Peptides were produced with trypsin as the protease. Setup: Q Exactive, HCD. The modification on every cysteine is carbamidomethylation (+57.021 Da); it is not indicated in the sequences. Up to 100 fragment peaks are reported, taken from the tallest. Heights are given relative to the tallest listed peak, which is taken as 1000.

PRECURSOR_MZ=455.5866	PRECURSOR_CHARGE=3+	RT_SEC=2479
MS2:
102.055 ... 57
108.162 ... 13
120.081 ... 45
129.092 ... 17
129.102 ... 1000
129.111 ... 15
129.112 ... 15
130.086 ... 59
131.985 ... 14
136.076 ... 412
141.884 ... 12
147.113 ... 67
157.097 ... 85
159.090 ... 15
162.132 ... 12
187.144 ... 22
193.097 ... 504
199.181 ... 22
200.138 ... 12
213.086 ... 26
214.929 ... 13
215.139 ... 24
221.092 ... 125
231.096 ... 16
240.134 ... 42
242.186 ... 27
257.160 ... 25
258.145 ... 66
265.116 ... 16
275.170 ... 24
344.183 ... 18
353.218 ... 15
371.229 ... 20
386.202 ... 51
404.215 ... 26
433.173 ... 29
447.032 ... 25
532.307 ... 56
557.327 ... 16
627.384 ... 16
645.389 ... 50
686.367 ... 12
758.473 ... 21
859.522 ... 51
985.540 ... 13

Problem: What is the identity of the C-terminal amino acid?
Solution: K (lysine).

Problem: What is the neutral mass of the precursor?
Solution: Evaluating 3 × (m/z − 1.00728) gives 1363.738 Da.

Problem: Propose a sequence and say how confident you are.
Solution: GVGYETILKEQK
Confidence: near certain, 99%

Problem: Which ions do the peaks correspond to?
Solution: 129.10 a2; 193.10 GY-CO internal; 136.08 imm. Y; 221.09 GY internal; 157.10 b2; 147.11 y1; 258.15 y2-NH3; 130.09 y1-NH3; 102.06 imm. E; 532.31 y4; 386.20 y3-H2O; 859.52 y7; 645.39 y5; 242.19 LK internal; 213.09 ET-H2O internal; 404.22 y3; 257.16 y2-H2O; 275.17 y2; 215.14 TI internal; 187.14 TI-CO internal; 758.47 y6; 371.23 y6-NH3(2+); 344.18 ETI internal; 231.10 ET internal; 627.38 y5-H2O

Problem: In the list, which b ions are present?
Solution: b2.